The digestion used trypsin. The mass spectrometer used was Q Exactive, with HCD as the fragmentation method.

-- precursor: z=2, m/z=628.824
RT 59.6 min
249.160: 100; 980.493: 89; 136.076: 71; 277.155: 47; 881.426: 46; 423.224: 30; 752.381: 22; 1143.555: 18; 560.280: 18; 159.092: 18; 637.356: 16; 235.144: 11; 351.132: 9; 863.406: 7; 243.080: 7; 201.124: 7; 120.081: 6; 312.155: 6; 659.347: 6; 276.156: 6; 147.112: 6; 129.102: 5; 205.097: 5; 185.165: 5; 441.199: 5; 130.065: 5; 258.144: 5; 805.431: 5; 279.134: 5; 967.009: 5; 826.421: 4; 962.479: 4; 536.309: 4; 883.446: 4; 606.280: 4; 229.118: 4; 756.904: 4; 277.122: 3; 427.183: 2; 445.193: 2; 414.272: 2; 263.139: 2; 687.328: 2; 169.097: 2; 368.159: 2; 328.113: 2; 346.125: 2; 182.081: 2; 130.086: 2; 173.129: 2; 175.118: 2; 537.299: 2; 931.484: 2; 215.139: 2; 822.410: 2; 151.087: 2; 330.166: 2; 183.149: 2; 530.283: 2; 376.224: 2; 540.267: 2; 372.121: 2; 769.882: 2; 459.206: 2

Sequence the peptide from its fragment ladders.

The precursor's neutral mass is 1255.633 Da, given m/z 628.824 and charge 2+.

y ladder as read from the C-terminus, with water plus a proton (19.018) as the base:
y1 147.112: +128.094 = K
y2 276.156: +129.044 = E
y3 423.224: +147.068 = F
y4 536.309: +113.085 = L/I
y5 637.356: +101.047 = T
y6 752.381: +115.025 = D
y7 881.426: +129.045 = E
y8 980.493: +99.067 = V
y9 1143.555: +163.062 = Y
Mass difference, last y ion to MH+: 113.09 = L/I

Reading the b ions from the N-terminus, with a proton (1.007) as the start:
b2 277.155: +276.148 = a gap that fits L/I + Y (order open)
b3 376.224: +99.069 = V

Spectrum assigned to LYVEDTIFEK (calc. 1255.634 Da). The masses do not tell L from I, so that choice is not read from the ladders.

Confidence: 0.99
Ions assigned: imm F 120.081; y(1)-H2O+ 129.102; y(1)-NH3+ 130.086; imm Y 136.076; y(1)+ 147.112; int VE-CO 201.124; int TI 215.139; int VE 229.118; int YV-CO 235.144; a(2)+ 249.160; y(2)-H2O+ 258.144; int YV 263.139; y(2)+ 276.156; b(2)+ 277.155; int DTI-H2O 312.155; int EDT-H2O 328.113; int DTI 330.166; int EDT 346.125; b(3)+ 376.224; y(3)+ 423.224; int VEDT 445.193; int EDTI 459.206; y(4)+ 536.309; y(5)+ 637.356; y(6)+ 752.381; y(7)+ 881.426; y(8)-H2O+ 962.479; y(8)+ 980.493; y(9)+ 1143.555